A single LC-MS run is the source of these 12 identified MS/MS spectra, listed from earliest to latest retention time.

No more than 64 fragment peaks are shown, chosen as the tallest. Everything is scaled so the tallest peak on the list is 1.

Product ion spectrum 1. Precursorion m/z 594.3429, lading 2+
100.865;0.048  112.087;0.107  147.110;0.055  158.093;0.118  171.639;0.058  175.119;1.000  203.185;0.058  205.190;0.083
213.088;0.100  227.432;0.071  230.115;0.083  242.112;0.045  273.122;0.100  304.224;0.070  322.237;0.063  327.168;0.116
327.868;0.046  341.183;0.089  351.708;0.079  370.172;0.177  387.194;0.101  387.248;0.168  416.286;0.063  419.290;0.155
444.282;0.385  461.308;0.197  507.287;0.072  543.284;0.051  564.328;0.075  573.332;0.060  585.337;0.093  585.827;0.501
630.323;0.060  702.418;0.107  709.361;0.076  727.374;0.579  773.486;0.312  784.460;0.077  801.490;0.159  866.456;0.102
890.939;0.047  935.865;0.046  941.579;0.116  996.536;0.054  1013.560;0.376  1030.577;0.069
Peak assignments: {"y1 +R": 175.119, "y3 +PD": 387.194, "y5 +GV": 543.284, "y6 +S": 630.323, "y7 +P": 727.374, "b1 +(itraq8)-R": 461.308, "b4 +PSG": 702.418, "b4^2": 351.708, "b5 +V": 801.490, "b7 +PD": 1013.560, "b7^2": 507.287, "y1-17": 158.093, "y2-17": 273.122, "y3-17": 370.172, "y7-18": 709.361, "b5-17": 784.460, "b7-17": 996.536, "a5": 773.486, "precursor-18^2": 585.337, "precursor-17^2": 585.827, "int. PD": 213.088, "int. PSG": 242.112, "int. PSGV": 341.183, "immonium R-17": 112.087}
Candidate: (itraq8)-RPSGVPDR
How sure: very strong, 99%
Close rivals: none
Molecular formula: C43[13C]7H86N17[15N]O15 | Calculated mass: 1186.6725 Da | Observed mass: 1186.671 Da | Order taken from the database: P6-D7

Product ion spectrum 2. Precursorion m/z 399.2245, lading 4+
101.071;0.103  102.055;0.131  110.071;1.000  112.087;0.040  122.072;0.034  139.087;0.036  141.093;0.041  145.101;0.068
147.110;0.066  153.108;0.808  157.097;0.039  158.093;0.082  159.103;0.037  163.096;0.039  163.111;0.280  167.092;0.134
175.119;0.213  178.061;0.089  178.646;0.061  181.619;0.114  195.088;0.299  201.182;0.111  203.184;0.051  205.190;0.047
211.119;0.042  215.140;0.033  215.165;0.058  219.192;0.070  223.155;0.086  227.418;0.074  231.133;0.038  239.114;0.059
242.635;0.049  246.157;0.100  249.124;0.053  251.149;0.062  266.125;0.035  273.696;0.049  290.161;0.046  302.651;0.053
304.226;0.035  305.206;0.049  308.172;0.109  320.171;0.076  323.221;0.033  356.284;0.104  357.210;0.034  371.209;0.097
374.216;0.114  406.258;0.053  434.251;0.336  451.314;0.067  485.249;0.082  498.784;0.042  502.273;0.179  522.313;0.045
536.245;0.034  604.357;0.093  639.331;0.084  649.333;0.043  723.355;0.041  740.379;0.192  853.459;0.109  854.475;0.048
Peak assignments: {"y1 +R": 175.119, "y2 +A": 246.157, "y3 +Q": 374.216, "y4 +Q": 502.273, "y5 +H": 639.331, "y5^2": 320.171, "y6 +T": 740.379, "y7 +L": 853.459, "b1 +(itraq8)-E": 434.251, "b3 +LG": 604.357, "b4^2 +H": 371.209, "y1-17": 158.093, "y4-17": 485.249, "y6-17": 723.355, "a1": 406.258, "int. GH-28": 167.092, "int. GH": 195.088, "int. TH-28": 211.119, "int. LT": 215.140, "int. HL-28": 223.155, "int. TH": 239.114, "int. HL": 251.149, "int. HQ": 266.125, "int. LGH": 308.172, "immonium Q": 101.071, "immonium E": 102.055, "immonium H": 110.071, "immonium R-17": 112.087}
Candidate: (itraq8)-ELGHLTHQQAR
How sure: very strong, 99%
Close rivals: none
Molecular formula: C61[13C]7H112N23[15N]O20 | Calculated mass: 1592.8690 Da | Observed mass: 1592.869 Da | Order taken from the database: L2-G3

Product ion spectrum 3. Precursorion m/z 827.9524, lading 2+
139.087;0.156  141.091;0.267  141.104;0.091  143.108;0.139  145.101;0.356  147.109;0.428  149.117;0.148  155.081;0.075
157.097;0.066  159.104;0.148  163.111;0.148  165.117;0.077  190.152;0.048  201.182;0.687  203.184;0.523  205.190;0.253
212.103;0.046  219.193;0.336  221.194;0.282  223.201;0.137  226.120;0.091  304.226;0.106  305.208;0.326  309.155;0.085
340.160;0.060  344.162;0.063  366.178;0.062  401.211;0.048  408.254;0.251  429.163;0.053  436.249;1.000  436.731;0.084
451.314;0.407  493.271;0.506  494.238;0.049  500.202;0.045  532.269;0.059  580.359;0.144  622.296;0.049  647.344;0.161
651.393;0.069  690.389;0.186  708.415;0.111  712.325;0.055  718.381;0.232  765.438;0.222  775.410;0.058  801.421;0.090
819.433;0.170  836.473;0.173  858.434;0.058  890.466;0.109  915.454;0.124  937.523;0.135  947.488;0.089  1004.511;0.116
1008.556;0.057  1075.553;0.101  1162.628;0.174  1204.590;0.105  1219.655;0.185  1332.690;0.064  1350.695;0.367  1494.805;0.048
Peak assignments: {"y1 +K(itraq8)": 451.314, "y2 +E": 580.359, "y3 +A": 651.393, "y4 +G": 708.415, "y5 +G": 765.438, "y6 +A": 836.473, "y7 +T": 937.523, "y8 +A": 1008.556, "y10 +PG": 1162.628, "y11 +G": 1219.655, "b1 +(itraq8)-M": 436.249, "b2 +G": 493.271, "b4 +PG": 647.344, "b5 +A": 718.381, "b6 +T": 819.433, "b7 +A": 890.466, "b8 +G": 947.488, "b9 +G": 1004.511, "b10 +A": 1075.553, "b11 +E": 1204.590, "b6-18": 801.421, "a1": 408.254, "a5": 690.389, "int. GP": 155.081, "int. GPG": 212.103, "tag ion": 305.208}
Candidate: (itraq8)-MGPGATAGGAEK(itraq8)
How sure: very strong, 99%
Close rivals: none
Molecular formula: C56[13C]14H119N19[15N]2O22S | Calculated mass: 1653.8970 Da | Observed mass: 1653.890 Da | Order taken from the database: P3-G4

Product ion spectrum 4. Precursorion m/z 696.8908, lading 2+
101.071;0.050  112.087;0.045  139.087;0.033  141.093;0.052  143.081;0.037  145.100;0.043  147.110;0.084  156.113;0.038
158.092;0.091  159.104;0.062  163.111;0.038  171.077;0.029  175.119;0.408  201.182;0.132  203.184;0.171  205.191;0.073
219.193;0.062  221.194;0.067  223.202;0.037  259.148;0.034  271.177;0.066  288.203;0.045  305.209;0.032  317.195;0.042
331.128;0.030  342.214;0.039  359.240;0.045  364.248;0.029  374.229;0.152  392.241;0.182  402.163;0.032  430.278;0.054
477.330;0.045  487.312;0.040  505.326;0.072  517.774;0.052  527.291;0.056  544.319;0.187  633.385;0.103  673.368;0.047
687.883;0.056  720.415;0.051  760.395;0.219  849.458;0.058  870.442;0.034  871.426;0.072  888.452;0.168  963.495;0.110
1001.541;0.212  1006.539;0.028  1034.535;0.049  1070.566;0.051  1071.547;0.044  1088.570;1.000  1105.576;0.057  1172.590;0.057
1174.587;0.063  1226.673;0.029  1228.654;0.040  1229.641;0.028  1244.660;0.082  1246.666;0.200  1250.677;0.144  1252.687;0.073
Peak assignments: {"y1 +R": 175.119, "y2 +L": 288.203, "y3 +A": 359.240, "y4 +A": 430.278, "y5 +N": 544.319, "y6 +E": 673.368, "y7 +S": 760.395, "y8 +Q": 888.452, "y9 +L": 1001.541, "b1 +(itraq8)-S": 392.241, "b2 +L": 505.326, "b3 +Q": 633.385, "b4 +S": 720.415, "b5 +E": 849.458, "b6 +N": 963.495, "b7 +A": 1034.535, "b8 +A": 1105.576, "y1-17": 158.092, "y2-17": 271.177, "y3-17": 342.214, "y5-17": 527.291, "y8-18": 870.442, "y8-17": 871.426, "b2-18": 487.312, "a1": 364.248, "a2": 477.330, "a7": 1006.539, "precursor-18^2": 687.883, "int. AA": 143.081, "int. SENA": 402.163, "immonium Q": 101.071, "immonium R-17": 112.087}
Candidate: (itraq8)-SLQSENAALR
How sure: very strong, 99%
Close rivals: none
Molecular formula: C51[13C]7H101N18[15N]O20 | Calculated mass: 1391.7675 Da | Observed mass: 1391.767 Da | Order taken from the database: none

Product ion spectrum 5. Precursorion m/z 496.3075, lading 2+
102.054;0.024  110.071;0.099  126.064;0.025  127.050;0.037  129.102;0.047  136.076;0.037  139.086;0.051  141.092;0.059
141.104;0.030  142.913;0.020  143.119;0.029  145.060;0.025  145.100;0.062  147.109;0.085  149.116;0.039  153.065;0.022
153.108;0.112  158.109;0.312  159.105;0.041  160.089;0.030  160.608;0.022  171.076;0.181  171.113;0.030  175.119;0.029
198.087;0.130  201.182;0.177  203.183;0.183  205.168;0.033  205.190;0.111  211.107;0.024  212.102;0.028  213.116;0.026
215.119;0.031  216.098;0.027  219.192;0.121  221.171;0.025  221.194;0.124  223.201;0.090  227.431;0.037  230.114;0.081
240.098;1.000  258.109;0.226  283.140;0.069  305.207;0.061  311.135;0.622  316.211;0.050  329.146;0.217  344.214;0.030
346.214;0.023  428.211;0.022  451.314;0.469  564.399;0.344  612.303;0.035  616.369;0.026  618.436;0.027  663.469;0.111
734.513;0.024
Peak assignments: {"y1 +K(itraq8)": 451.314, "y2 +L": 564.399, "y3 +V": 663.469, "y4 +A": 734.513, "b2 +(ac)-AG": 171.076, "b3 +S": 258.109, "b4 +A": 329.146, "b5 +V": 428.211, "b2-18": 153.065, "b3-18": 240.098, "b4-18": 311.135, "a3": 230.114, "int. GS-18": 127.050, "int. AV-28": 143.119, "int. GS": 145.060, "int. AV": 171.113, "int. GSA-18": 198.087, "int. GSA": 216.098}
Candidate: (ac)-AGSAVLK(itraq8)
How sure: very strong, 98%
Close rivals: none
Molecular formula: C37[13C]7H78N11[15N]O13 | Calculated mass: 990.6017 Da | Observed mass: 990.600 Da | Order taken from the database: A1-G2

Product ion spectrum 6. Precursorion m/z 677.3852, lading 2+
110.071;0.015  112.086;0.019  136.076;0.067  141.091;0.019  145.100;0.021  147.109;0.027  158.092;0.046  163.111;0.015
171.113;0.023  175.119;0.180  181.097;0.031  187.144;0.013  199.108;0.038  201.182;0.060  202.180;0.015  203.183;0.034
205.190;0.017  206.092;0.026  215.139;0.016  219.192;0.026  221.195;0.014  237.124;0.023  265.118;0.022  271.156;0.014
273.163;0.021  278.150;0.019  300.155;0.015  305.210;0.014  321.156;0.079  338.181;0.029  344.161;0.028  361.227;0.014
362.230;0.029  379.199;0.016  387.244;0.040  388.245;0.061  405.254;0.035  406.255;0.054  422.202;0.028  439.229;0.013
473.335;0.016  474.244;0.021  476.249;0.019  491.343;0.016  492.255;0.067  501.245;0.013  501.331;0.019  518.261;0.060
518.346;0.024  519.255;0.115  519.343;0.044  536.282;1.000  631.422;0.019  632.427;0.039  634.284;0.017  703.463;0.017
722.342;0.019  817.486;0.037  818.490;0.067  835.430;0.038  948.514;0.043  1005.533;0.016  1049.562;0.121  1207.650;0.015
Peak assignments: {"y1 +R": 175.119, "y2 +Y": 338.181, "y3 +T": 439.229, "y4 +P": 536.282, "y6 +AD": 722.342, "y7 +L": 835.430, "y8 +L": 948.514, "b1 +(itraq8)-T": 406.255, "b2 +L": 519.343, "b3 +L": 632.427, "b4 +A": 703.463, "b5 +D": 818.490, "y1-17": 158.092, "y2-17": 321.156, "y3-17": 422.202, "y4-17": 519.255, "y5-17": 634.284, "b2-18": 501.331, "a2": 491.343, "int. PT-28": 171.113, "int. PT-18": 181.097, "int. PT": 199.108, "int. TY-28": 237.124, "int. TY": 265.118, "int. LAD": 300.155, "immonium R-17": 112.086, "immonium Y": 136.076, "tag ion": 305.210}
Candidate: (itraq8)-TLLADPTYR
How sure: very strong, 99%
Close rivals: none
Molecular formula: C54[13C]7H100N15[15N]O18 | Calculated mass: 1352.7607 Da | Observed mass: 1352.756 Da | Order taken from the database: none

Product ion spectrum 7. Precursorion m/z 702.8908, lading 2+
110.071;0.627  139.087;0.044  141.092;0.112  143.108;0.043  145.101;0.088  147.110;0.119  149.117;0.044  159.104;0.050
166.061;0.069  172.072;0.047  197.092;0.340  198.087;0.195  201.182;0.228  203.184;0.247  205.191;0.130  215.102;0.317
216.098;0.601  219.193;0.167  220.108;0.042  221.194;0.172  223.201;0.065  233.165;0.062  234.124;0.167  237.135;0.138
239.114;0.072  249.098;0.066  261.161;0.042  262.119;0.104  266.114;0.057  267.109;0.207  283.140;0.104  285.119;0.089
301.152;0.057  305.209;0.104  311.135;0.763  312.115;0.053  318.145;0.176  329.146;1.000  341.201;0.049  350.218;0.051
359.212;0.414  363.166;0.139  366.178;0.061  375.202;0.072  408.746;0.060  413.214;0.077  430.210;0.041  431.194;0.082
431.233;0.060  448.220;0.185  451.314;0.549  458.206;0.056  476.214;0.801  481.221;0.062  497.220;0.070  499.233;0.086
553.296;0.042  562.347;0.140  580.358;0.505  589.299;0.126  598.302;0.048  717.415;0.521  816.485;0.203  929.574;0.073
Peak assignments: {"y1 +K(itraq8)": 451.314, "y2 +E": 580.358, "y3 +H": 717.415, "y4 +V": 816.485, "y4^2": 408.746, "y5 +L": 929.574, "b2 +(ac)-AT": 215.102, "b3 +N": 329.146, "b4 +F": 476.214, "b5 +L": 589.299, "b7^2 +VH": 413.214, "y2-18": 562.347, "b2-18": 197.092, "b3-18": 311.135, "b3-17": 312.115, "b4-18": 458.206, "a3": 301.152, "a4": 448.220, "int. TN-18": 198.087, "int. TN": 216.098, "int. FL-28": 233.165, "int. NF-28": 234.124, "int. VH": 237.135, "int. HE-28": 239.114, "int. HE-18": 249.098, "int. FL": 261.161, "int. NF": 262.119, "int. HE": 267.109, "int. LVH": 350.218, "int. TNF": 363.166, "int. VHE": 366.178, "int. NFL": 375.202, "immonium H": 110.071, "tag ion": 305.209}
Candidate: (ac)-ATNFLVHEK(itraq8)
How sure: very strong, 99%
Close rivals: none
Molecular formula: C57[13C]7H101N16[15N]O18 | Calculated mass: 1403.7716 Da | Observed mass: 1403.767 Da | Order taken from the database: A1-T2

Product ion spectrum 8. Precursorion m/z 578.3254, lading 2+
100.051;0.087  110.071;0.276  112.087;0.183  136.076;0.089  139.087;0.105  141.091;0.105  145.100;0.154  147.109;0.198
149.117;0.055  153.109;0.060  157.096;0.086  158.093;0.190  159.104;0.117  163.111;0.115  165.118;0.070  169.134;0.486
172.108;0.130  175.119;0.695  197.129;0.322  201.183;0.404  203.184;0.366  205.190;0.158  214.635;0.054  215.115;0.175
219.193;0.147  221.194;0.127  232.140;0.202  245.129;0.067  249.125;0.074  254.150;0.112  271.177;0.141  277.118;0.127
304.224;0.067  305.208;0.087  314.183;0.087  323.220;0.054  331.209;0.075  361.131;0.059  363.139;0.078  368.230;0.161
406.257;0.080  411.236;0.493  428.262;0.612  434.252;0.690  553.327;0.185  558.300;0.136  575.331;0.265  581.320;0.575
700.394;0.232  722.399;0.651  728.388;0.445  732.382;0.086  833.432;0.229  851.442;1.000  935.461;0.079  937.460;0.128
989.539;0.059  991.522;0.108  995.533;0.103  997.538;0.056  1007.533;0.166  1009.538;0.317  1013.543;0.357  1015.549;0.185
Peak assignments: {"y1 +R": 175.119, "y2 +G": 232.140, "y3 +V": 331.209, "y4 +P": 428.262, "y4^2": 214.635, "y5 +F": 575.331, "y6 +F": 722.399, "b1 +(itraq8)-E": 434.252, "b2 +F": 581.320, "b3 +F": 728.388, "y1-17": 158.093, "y2-17": 215.115, "y3-17": 314.183, "y4-17": 411.236, "y5-17": 558.300, "a1": 406.257, "a2": 553.327, "a3": 700.394, "int. VG": 157.096, "int. PV-28": 169.134, "int. PV": 197.129, "int. FP": 245.129, "int. PVG": 254.150, "immonium R-17": 112.087}
Candidate: (itraq8)-EFFPVGR
How sure: very strong, 99%
Close rivals: none
Molecular formula: C48[13C]7H82N13[15N]O13 | Calculated mass: 1154.6391 Da | Observed mass: 1154.636 Da | Order taken from the database: none

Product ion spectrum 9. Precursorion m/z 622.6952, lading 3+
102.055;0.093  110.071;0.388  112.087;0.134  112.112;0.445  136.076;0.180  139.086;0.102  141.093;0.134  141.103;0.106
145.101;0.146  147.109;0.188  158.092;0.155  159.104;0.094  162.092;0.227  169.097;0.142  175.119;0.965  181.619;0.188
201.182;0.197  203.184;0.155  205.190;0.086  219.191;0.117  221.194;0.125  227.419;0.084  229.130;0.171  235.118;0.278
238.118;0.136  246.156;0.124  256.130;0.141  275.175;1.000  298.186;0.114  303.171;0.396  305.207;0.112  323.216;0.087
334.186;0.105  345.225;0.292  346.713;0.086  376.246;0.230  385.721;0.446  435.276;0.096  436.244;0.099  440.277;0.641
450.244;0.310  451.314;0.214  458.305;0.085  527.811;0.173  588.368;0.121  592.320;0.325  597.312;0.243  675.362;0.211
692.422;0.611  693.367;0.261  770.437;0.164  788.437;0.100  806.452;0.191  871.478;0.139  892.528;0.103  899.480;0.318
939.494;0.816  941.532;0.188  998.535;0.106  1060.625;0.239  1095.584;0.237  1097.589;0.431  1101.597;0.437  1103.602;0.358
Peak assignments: {"y1 +R": 175.119, "y2 +A": 246.156, "y4 +VI": 458.305, "y5^2 +H": 298.186, "y6 +P": 692.422, "y6^2": 346.713, "y8 +SI": 892.528, "y10 +PA": 1060.625, "b1 +(itraq8)-A": 376.246, "b3 +TD": 592.320, "b4 +T": 693.367, "b5 +L": 806.452, "y1-17": 158.092, "y2-17": 229.130, "b4-18": 675.362, "b5-18": 788.437, "int. PAS-18": 238.118, "int. PAS": 256.130, "int. PHV": 334.186, "immonium H": 110.071, "immonium R-17": 112.087}
Candidate: (itraq8)-ATDTLPASIPHVIAR
How sure: very strong, 99%
Close rivals: none
Molecular formula: C76[13C]7H140N23[15N]O24 | Calculated mass: 1865.0678 Da | Observed mass: 1865.064 Da | Order taken from the database: T2-D3, P6-A7, S8-I9, V12-I13

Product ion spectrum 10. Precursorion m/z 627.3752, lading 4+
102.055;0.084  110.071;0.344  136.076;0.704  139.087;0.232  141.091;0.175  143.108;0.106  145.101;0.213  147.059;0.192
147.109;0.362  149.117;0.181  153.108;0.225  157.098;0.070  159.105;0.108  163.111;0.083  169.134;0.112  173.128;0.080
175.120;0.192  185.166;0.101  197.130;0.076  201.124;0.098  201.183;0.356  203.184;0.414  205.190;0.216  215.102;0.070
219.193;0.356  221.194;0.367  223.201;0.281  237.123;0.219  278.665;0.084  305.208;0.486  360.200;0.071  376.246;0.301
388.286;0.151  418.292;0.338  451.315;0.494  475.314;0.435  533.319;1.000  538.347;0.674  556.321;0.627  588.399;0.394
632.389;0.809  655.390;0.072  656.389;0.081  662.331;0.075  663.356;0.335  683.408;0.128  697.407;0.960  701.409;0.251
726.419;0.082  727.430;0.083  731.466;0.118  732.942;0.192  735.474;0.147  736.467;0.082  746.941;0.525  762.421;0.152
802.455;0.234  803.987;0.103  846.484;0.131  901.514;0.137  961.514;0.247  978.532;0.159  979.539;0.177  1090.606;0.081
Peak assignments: {"y1 +K(itraq8)": 451.315, "y2 +S": 538.347, "y3 +Y": 701.409, "y4 +T": 802.455, "b1 +(itraq8)-L": 418.292, "b2 +D": 533.319, "b3 +V": 632.389, "b5 +VD": 846.484, "b6 +D": 961.514, "b7^2 +K(itraq8)": 697.407, "b8^2 +V": 746.941, "int. VT-28": 173.128, "int. VT": 201.124, "int. DV": 215.102, "int. DDK(itraq8)": 663.356, "int. VDDK(itraq8)": 762.421, "immonium Y": 136.076, "tag ion": 305.208}
Candidate: (itraq8)-LDVVDDK(itraq8)VIVTYSK(itraq8)
How sure: very strong, 99%
Close rivals: none
Molecular formula: C93[13C]21H192N25[15N]3O33 | Calculated mass: 2505.4822 Da | Observed mass: 2505.472 Da | Order taken from the database: V4-D5, I9-V10

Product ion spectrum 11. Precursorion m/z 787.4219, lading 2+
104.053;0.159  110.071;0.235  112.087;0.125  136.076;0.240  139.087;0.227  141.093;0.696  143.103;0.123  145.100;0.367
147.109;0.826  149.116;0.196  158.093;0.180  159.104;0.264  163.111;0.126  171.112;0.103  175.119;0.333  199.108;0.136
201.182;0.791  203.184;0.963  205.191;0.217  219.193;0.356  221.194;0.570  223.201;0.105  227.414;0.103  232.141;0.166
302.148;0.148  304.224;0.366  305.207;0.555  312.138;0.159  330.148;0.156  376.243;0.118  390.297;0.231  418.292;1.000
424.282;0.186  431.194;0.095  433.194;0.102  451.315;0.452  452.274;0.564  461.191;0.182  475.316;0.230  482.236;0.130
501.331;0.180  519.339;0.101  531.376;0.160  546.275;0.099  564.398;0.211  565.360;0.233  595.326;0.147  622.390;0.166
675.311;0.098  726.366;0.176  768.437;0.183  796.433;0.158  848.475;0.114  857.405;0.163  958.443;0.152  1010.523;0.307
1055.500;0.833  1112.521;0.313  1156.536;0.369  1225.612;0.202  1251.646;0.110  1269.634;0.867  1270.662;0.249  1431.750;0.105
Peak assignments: {"y1 +R": 175.119, "y2 +G": 232.141, "y4 +YS": 482.236, "y5 +L": 595.326, "y6 +M": 726.366, "y7 +M": 857.405, "y8 +T": 958.443, "y9 +P": 1055.500, "y10 +T": 1156.536, "b1 +(itraq8)-L": 418.292, "b2 +T": 519.339, "b5 +PTM": 848.475, "y1-17": 158.093, "y3-17": 302.148, "b2-18": 501.331, "a1": 390.297, "int. PTM-18": 312.138, "int. PTM": 330.148, "int. TPTM": 431.194, "int. PTMM": 461.191, "immonium M": 104.053, "immonium R-17": 112.087, "immonium Y": 136.076}
Candidate: (itraq8)-LTPTMMLYSGR
How sure: very strong, 99%
Close rivals: none
Molecular formula: C62[13C]7H116N17[15N]O19S2 | Calculated mass: 1572.8311 Da | Observed mass: 1572.829 Da | Order taken from the database: Y8-S9

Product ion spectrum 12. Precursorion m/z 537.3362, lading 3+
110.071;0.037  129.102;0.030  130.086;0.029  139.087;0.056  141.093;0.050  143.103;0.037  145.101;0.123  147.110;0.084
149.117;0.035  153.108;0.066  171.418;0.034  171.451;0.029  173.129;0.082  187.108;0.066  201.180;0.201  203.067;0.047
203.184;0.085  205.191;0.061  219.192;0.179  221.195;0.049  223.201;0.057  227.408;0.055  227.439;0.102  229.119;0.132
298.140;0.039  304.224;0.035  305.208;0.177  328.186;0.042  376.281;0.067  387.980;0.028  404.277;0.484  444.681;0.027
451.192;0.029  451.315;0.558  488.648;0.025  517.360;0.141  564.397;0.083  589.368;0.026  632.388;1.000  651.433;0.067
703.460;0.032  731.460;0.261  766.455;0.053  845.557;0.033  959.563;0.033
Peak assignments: {"y1 +K(itraq8)": 451.315, "y2 +I": 564.397, "y3 +S": 651.433, "y4 +D": 766.455, "b1 +(itraq8)-V": 404.277, "b2 +L": 517.360, "b3 +D": 632.388, "b4 +V": 731.460, "b6 +LD": 959.563, "a1": 376.281, "a4": 703.460, "int. LD": 229.119, "int. LDV": 328.186, "tag ion": 305.208}
Candidate: (itraq8)-VLDVLDSIK(itraq8)
How sure: very strong, 99%
Close rivals: none
Molecular formula: C59[13C]14H128N16[15N]2O21 | Calculated mass: 1608.9912 Da | Observed mass: 1608.987 Da | Order taken from the database: none

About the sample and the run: Taxon: Capra hircus. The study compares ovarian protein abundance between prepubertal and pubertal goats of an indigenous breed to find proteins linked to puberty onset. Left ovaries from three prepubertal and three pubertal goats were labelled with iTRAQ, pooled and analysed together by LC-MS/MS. Conditions of this sample: strain: Anhui white goat; material: ovary; itraq mix: prepubertal and pubertal ovaries. The protease used was trypsin. Instrument = Q Exactive HF.